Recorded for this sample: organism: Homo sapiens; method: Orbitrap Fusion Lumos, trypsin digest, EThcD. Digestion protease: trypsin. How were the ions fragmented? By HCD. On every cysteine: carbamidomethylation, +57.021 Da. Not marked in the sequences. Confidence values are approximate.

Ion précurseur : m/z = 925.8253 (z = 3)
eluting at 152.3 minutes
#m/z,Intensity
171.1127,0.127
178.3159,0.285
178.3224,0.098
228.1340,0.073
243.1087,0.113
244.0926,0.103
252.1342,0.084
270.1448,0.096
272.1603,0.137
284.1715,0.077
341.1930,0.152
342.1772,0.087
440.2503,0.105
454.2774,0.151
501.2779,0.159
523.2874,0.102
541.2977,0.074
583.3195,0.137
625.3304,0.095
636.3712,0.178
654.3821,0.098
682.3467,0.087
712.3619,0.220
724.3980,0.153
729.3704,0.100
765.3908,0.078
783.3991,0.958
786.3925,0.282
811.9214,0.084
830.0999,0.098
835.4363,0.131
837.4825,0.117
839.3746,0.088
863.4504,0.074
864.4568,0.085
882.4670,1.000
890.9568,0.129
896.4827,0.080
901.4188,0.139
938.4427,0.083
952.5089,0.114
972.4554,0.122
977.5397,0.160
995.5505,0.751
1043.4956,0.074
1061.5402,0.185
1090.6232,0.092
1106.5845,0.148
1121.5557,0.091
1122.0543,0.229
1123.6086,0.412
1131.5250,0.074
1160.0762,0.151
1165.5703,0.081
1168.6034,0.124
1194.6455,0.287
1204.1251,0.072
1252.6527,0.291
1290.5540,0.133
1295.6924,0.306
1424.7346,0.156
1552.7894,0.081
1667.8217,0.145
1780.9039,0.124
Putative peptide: LGTPATINQVLDQETAQLVAEELGHK [99%]
Modified residues: none
Formula: C120H199N33O42
Mass error: +3.3 ppm
Matched intensity: 73%
Bond coverage: 22 of 25
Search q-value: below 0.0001
Annotated peaks:
284.17  y2
341.19  y3
454.28  y4
583.32  y5
712.36  y6
783.40  y7
882.47  y8
1123.61  y10
1194.65  y11
1295.69  y12
1424.73  y13
1552.79  y14
1667.82  y15
890.96  y16^2
1061.54  y19^2
1168.60  y21^2
1204.13  y22^2
1252.65  y23^2
835.44  y23^3
171.11  b2
272.16  b3
440.25  b5
541.30  b6
654.38  b7
896.48  b9
995.55  b10
1780.90  b17
765.39  y7-H2O
864.46  y8-H2O
1106.58  y10-NH3
523.29  b6-H2O
636.37  b7-H2O
977.54  b10-H2O
1090.62  b11-H2O
228.13  int(IN)
243.11  int(NQ)
244.09  int(DQ)
252.13  int(TPA-H2O)
270.14  int(TPA)
342.18  int(NQV)
625.33  int(PATINQ)